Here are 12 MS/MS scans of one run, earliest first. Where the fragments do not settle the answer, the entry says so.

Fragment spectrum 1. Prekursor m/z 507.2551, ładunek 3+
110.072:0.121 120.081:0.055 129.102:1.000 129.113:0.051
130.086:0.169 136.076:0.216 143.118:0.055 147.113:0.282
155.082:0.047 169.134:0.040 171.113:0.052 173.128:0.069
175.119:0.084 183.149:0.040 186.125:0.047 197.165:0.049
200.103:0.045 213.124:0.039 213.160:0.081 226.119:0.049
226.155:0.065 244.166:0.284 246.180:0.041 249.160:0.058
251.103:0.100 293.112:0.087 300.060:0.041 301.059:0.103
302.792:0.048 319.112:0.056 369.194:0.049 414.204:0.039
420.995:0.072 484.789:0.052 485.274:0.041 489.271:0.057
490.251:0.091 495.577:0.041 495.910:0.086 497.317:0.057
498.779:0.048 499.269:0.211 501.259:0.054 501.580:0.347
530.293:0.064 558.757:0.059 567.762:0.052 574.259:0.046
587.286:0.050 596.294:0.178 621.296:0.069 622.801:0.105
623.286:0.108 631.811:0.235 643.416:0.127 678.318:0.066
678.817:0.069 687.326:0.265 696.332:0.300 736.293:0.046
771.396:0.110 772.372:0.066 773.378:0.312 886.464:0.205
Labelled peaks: 147.113 y1 +K; 246.180 y2 +V; 173.128 y3^2 +V; 369.194 y6^2 +KPE[Cation:Ca]; 596.294 y10^2; 631.811 y11^2 +A; 696.332 y12^2 +E; 687.326 b12^2; 129.102 y1-H2O; 130.086 y1-NH3; 587.286 y10-H2O^2; 622.801 y11-H2O^2; 678.318 b12-H2O^2; 678.817 b12-NH3^2; 501.580 prec-NH3^3
ID: KEAPPMEKPEVVK + a calcium ion in place of two protons (+37.947 Da) (site open)
Confidence: probable, 90%
Taxon: Mus musculus

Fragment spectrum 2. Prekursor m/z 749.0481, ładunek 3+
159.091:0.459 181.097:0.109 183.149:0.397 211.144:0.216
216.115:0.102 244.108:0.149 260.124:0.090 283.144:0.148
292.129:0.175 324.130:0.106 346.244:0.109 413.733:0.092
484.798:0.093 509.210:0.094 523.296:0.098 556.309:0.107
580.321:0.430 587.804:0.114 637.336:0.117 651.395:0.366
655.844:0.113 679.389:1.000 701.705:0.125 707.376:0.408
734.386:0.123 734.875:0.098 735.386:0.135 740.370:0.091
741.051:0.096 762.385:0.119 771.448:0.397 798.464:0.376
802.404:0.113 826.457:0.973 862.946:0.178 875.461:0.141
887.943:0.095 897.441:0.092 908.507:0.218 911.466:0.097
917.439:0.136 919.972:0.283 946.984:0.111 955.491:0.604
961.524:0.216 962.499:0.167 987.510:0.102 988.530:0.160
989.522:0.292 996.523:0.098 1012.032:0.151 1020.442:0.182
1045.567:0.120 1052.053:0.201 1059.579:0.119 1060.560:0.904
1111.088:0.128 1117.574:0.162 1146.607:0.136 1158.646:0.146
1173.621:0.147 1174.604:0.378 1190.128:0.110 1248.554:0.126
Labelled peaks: 802.404 y8; 917.439 y9 +D; 1020.442 y10 +C; 1248.554 y12 +DL; 556.309 b10^2; 655.844 b12-NH3^2
ID: ASREKTPLIDLCDGQAEQAAK with an M+1 precursor
Confidence: favoured, 75%

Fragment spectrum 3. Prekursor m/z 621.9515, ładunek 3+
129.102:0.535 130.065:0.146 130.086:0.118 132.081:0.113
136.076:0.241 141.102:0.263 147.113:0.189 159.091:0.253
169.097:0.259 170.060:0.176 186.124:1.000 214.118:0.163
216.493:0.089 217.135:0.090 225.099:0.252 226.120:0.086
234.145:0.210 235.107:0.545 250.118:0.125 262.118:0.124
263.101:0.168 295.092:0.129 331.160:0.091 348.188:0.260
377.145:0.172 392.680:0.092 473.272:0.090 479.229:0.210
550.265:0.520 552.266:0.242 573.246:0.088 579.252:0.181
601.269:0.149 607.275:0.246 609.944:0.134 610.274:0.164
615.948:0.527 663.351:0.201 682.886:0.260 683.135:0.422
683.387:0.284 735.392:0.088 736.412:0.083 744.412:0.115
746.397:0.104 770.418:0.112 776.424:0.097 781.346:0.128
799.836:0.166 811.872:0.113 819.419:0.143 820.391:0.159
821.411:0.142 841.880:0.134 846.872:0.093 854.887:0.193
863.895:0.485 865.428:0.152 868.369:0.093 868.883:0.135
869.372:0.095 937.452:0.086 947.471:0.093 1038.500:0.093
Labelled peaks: 147.113 y1 +K; 746.397 y6; 863.895 y15^2; 225.099 b2 +HS; 781.346 b7; 129.102 y1-H2O; 130.086 y1-NH3; 811.872 y14-NH3^2; 854.887 y15-H2O^2; 947.471 b9-H2O; 799.836 b14-H2O^2; 615.948 prec-H2O^3
ID: HSQAVEELADQLEQTK with a calcium ion in place of two protons (+37.947 Da); the site is not settled
Confidence: outside chance, 20%
Alternative assignments: LGMDYDGRPHSGLDDSK with an M+1 precursor (outside chance, 15%)

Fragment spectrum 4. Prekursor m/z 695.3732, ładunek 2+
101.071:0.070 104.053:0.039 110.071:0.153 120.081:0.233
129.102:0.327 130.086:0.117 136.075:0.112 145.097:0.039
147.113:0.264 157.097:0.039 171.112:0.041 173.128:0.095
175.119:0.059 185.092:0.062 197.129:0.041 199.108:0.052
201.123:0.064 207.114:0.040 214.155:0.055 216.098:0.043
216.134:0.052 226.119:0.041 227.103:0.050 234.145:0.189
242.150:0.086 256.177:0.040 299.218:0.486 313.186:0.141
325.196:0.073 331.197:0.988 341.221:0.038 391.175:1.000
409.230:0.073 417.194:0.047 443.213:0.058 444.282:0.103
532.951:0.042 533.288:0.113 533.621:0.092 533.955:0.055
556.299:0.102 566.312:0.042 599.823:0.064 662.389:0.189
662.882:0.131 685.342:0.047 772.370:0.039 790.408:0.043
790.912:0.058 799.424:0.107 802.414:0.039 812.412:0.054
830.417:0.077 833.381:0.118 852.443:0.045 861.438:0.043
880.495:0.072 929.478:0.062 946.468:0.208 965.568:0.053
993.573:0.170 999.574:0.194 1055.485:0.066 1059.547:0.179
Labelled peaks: 147.113 y1 +K; 234.145 y2 +S; 331.197 y3 +P; 444.282 y4 +I; 999.574 y9; 256.177 b2 +RV; 391.175 b3 +C[Dioxidation]; 833.381 b7; 417.194 b7^2; 946.468 b8 +I; 1059.547 b9 +I; 129.102 y1-H2O; 130.086 y1-NH3; 216.134 y2-H2O; 313.186 y3-H2O; 157.097 int. PS-CO; 185.092 int. PS; 443.213 int. EEIA
ID: RVC[Dioxidation]EEIAIIPSK
Confidence: probable, 90%
Taxon: Mus musculus

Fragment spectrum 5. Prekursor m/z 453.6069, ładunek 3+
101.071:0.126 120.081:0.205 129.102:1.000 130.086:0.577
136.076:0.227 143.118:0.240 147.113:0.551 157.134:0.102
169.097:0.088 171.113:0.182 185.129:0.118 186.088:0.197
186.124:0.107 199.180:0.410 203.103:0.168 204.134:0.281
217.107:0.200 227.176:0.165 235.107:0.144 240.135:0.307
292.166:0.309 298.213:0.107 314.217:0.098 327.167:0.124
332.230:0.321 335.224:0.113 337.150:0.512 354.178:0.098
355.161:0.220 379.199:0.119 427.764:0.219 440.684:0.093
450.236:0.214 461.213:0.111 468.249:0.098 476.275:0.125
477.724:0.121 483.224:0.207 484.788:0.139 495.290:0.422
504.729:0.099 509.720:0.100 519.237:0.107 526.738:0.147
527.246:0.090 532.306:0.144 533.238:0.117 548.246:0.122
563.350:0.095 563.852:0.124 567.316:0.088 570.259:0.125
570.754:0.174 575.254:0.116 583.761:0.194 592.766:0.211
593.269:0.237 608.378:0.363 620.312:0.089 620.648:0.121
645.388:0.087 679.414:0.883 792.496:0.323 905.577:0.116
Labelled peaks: 147.113 y1 +K; 204.134 y2 +G; 332.230 y3 +K; 495.290 y4 +Y; 608.378 y5 +L; 679.414 y6 +A; 792.496 y7 +L; 905.577 y8 +L; 171.113 b2 +VA; 567.316 b6; 129.102 y1-H2O; 130.086 y1-NH3; 186.124 y2-H2O; 314.217 y3-H2O; 143.118 a2; 240.135 a3; 298.213 int. LLA; 355.161 int. AN[Ammonia-loss]VS; 136.076 immonium Y
ID: VAN[Ammonia-loss]VSLLALYKGK
Confidence: favoured, 70%

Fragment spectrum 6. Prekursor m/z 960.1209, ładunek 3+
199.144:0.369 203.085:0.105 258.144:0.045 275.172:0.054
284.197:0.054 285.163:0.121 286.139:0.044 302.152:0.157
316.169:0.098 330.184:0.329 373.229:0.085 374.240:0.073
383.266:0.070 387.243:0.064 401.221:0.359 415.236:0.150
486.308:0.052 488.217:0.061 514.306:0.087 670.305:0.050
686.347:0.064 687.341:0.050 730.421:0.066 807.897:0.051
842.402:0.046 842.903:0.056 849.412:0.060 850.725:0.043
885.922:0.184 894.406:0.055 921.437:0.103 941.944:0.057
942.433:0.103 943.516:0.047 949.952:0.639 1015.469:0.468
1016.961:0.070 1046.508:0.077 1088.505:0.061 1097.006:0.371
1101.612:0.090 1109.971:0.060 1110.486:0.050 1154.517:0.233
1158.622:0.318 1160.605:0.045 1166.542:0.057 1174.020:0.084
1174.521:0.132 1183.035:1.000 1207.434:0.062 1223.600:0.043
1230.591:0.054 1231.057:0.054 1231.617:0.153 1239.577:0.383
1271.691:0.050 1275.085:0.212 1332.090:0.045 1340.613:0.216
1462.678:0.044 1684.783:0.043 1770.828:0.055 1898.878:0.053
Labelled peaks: 275.172 y2 +QK; 374.240 y3 +V; 730.421 y6 +RAE; 943.516 y8 +NV; 1101.612 y10 +GT; 1158.622 y11 +G; 1271.691 y12 +I; 1770.828 y17; 885.922 y17^2; 921.437 y18^2 +A; 1898.878 y19 +G; 949.952 y19^2; 1015.469 y20^2 +M; 1097.006 y21^2 +Y; 1154.517 y22^2 +D; 1183.035 y23^2 +G; 1239.577 y24^2 +L; 1275.085 y25^2 +A; 1340.613 y26^2 +M; 199.144 b2 +VV; 330.184 b3 +M; 401.221 b4 +A; 514.306 b5 +L; 686.347 b7 +GD; 849.412 b8 +Y; 258.144 y2-NH3; 1684.783 y16-NH3; 842.402 y16-H2O^2; 842.903 y16-NH3^2; 1088.505 y21-NH3^2; 1174.020 y23-H2O^2; 1174.521 y23-NH3^2; 1231.057 y24-NH3^2; 1332.090 y26-NH3^2; 373.229 a4; 486.308 a5; 203.085 int. MA; 286.139 int. LGD; 302.152 int. VMA; 316.169 int. MAL; 415.236 int. VMAL
ID: VVMALGDYMGAS[Dehydrated]CH[Oxidation]ACIGGTNVRAEVQK
Confidence: probable, 90%
Taxon: Mus musculus

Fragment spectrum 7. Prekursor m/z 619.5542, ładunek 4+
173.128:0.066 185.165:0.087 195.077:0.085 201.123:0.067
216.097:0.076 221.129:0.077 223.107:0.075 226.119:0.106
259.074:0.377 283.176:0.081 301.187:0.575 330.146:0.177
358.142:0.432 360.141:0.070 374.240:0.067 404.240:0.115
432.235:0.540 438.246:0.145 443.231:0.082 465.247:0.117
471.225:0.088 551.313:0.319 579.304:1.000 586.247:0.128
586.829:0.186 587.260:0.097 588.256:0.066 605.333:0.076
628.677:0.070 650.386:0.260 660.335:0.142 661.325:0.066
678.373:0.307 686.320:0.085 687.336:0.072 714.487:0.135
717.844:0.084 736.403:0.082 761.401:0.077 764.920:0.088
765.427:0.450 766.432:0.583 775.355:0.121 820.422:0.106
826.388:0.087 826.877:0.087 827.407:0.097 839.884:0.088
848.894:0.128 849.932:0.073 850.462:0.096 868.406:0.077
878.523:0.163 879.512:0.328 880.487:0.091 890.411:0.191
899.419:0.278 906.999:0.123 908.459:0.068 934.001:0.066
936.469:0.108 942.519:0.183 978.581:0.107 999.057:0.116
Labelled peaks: 374.240 y3 +VQK; 714.487 y6 +KIV; 660.335 y11^2; 717.844 y12^2 +D; 775.355 y13^2 +D; 848.894 y14^2 +F; 899.419 y15^2 +T; 432.235 b4; 579.304 b5 +F; 678.373 b6 +V; 839.884 y14-H2O^2; 890.411 y15-H2O^2; 404.240 a4; 465.247 int. FAFV
ID: RGFAFVTFDDHDTVDKIVVQK + a calcium ion in place of two protons (+37.947 Da) (site open)
Confidence: uncertain, 40%

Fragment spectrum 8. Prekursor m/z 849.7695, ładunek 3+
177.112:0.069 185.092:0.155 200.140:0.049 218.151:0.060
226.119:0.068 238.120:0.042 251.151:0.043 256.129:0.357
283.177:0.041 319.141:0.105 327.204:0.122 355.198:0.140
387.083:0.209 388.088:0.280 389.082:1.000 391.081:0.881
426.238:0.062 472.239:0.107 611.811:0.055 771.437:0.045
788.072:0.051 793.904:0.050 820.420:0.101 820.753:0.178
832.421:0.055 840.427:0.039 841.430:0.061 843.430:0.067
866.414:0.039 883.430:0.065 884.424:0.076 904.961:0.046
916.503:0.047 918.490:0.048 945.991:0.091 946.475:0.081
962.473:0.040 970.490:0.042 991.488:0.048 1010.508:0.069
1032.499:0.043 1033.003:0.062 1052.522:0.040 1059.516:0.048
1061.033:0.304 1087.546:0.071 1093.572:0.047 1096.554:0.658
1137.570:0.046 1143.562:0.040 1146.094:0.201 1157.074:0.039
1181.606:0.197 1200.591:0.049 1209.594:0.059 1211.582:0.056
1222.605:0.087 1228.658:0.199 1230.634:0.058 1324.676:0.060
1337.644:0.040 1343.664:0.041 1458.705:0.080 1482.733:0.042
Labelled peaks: 1093.572 y10; 1222.605 y11 +E; 611.811 y11^2; 1337.644 y12 +D; 832.421 y15^2 +RVA; 945.991 y17^2 +VQ; 1010.508 y18^2 +E; 1061.033 y19^2 +T; 1096.554 y20^2 +A; 1146.094 y21^2 +V; 1181.606 y22^2 +A; 788.072 y22^3; 820.420 y23^3 +P; 185.092 b2 +SP; 256.129 b3 +A; 355.198 b4 +V; 426.238 b5 +A; 1324.676 b13; 1157.074 b22^2; 1200.591 b23^2 +S; 1052.522 y19-NH3^2; 1087.546 y20-H2O^2; 1137.570 y21-NH3^2; 238.120 b3-H2O; 866.414 b9-NH3; 327.204 a4; 843.430 prec-H2O^3; 820.753 y23^3 isotope
ID: SPAVATEVQRVADEGESLRTCLSK with an M+1 precursor
Confidence: secure, 99%
Taxon: Mus musculus

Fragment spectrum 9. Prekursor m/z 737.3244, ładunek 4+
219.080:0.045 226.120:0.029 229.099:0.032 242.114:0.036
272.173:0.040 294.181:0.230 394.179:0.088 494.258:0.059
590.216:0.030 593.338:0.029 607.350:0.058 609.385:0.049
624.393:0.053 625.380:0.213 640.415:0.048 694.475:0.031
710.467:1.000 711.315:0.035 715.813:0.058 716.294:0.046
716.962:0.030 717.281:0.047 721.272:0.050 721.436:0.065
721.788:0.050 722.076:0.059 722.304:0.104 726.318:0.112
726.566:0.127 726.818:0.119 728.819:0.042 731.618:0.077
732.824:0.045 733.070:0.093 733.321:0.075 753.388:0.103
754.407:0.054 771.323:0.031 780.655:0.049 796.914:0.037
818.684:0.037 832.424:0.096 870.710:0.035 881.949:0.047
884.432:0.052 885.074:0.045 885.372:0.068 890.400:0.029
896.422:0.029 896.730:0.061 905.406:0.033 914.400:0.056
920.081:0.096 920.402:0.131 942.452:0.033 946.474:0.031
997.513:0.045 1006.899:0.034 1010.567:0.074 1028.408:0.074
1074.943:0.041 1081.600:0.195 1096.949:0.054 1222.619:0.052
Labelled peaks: 294.181 y2 +FK; 494.258 y4 +AE; 607.350 y5 +I; 754.407 y6 +F; 753.388 y12^2; 884.432 y14^2 +FD; 920.081 y24^3; 590.216 b12^2; 721.272 b14^2 +FD; 1028.408 b19^2; 1096.949 b20^2 +H; 731.618 b20^3; 780.655 b21^3 +F; 242.114 b3-H2O; 732.824 prec-H2O^4; 733.070 prec-NH3^4; 733.321 prec-NH3^4 isotope
ID: STAGDTHLGGEDFDNRMVNHFIAEFK, carrying a calcium ion in place of two protons (+37.947 Da) at an undetermined site
Confidence: uncertain, 40%

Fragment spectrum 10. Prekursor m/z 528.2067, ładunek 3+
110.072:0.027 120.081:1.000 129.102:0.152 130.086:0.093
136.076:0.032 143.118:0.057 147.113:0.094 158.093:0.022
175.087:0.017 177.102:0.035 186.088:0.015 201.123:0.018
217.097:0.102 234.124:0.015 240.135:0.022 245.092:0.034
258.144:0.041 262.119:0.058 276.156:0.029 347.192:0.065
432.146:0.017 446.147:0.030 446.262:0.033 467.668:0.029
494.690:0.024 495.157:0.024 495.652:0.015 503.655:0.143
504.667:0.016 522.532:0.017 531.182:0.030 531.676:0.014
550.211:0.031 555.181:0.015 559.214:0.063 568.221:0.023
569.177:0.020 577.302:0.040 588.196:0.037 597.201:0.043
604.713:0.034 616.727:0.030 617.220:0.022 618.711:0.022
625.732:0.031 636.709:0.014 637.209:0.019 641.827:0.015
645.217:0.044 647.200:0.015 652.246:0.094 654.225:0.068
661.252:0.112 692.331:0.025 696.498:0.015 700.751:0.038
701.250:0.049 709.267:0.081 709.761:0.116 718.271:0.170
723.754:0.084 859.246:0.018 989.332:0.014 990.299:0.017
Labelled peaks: 147.113 y1 +K; 276.156 y2 +E; 347.192 y3 +A; 446.262 y4 +V; 577.302 y5 +M; 692.331 y6 +D; 568.221 y9^2 +E[Cation:Ca]FE; 625.732 y10^2 +D; 661.252 y11^2 +A; 718.271 y12^2 +N; 262.119 b2 +FN; 129.102 y1-H2O; 130.086 y1-NH3; 258.144 y2-H2O; 559.214 y9-H2O^2; 616.727 y10-H2O^2; 617.220 y10-NH3^2; 652.246 y11-H2O^2; 709.267 y12-H2O^2; 709.761 y12-NH3^2; 245.092 b2-NH3; 234.124 a2; 522.532 prec-NH3^3; 158.093 int. NA-CO; 186.088 int. NA; 120.081 immonium F
ID: FNADEFEDMVAEK plus a calcium ion in place of two protons (+37.947 Da), site not determined
Confidence: probable, 90%

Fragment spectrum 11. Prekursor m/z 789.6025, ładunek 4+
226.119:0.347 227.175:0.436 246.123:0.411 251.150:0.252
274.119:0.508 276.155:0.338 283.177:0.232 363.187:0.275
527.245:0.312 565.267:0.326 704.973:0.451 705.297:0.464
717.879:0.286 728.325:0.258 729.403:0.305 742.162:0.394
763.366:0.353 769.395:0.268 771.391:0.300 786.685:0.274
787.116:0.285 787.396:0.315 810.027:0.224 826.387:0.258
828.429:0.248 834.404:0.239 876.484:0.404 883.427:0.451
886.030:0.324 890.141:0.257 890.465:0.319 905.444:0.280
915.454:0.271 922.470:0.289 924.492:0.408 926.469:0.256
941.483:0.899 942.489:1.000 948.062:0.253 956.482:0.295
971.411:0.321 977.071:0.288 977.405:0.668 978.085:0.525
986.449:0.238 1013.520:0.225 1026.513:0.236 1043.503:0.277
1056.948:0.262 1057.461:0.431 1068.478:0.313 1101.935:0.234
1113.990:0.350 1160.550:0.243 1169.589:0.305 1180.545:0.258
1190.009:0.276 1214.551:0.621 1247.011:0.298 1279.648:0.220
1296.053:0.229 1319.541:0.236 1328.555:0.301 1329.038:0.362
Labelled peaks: 276.155 y2 +KE; 363.187 y3 +S; 565.267 y5 +MA; 728.325 y6 +Y; 1043.503 y9 +LMA; 1247.011 y21^2; 1328.555 y22^2 +Y; 886.030 y22^3; 948.062 y23^3 +W; 977.071 y24^3 +S; 227.175 b2 +LI; 1056.948 b17^2; 1214.551 b20^2 +LMA; 1296.053 b21^2 +Y; 1319.541 y22-H2O^2; 977.405 y24^3 isotope
ID: LISWYDNEYGYSNRVVDLMAYMASKE plus a potassium ion in place of a proton (+37.956 Da), site not determined
Confidence: uncertain, 40%

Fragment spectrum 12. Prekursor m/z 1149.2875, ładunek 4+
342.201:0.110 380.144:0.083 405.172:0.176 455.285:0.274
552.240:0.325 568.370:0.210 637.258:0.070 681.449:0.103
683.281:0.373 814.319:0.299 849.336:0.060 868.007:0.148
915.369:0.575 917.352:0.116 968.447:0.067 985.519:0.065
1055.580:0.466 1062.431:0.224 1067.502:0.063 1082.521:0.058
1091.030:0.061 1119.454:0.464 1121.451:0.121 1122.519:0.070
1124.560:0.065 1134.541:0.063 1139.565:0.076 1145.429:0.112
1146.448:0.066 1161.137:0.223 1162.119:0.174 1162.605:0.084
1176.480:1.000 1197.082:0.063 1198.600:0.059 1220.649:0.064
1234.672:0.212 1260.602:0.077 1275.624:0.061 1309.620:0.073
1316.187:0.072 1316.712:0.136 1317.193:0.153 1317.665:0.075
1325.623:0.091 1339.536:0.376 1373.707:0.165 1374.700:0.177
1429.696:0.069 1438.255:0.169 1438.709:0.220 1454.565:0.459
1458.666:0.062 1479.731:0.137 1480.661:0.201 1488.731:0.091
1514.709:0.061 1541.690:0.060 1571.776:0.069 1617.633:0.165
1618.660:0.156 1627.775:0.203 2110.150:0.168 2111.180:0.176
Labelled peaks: 405.172 y3 +DDR; 552.240 y4 +F; 683.281 y5 +M; 814.319 y6 +M; 915.369 y7 +T; 1062.431 y8 +F; 1119.454 y9 +G; 1176.480 y10 +G; 1339.536 y11 +Y; 1454.565 y12 +D; 1617.633 y13 +Y; 455.285 b4; 568.370 b5 +L; 681.449 b6 +I; 868.007 b16^2; 2110.150 b19 +PYD; 1055.580 b19^2; 1161.137 b21^2 +PN; 1234.672 b22^2 +F; 1316.187 b23^2 +Y; 1373.707 b24^2 +D; 1488.731 b26^2 +ET; 1627.775 b28^2 +YD; 1260.602 b33^3; 1429.696 b25-NH3^2; 1479.731 b26-H2O^2; 342.201 int. ILD; 380.144 int. TYD; 637.258 int. PNFYD
ID: IILDLISESPIKGRAQPYDPNFYDETYDYGGFTMMFDDR with an M+1 precursor
Confidence: secure, 99%
Taxon: Mus musculus

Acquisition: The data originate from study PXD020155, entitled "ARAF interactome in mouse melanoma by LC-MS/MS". The sample originates from Mus musculus. The protease here was trypsin. MS instrument: Q Exactive HF-X | fragmentation: HCD.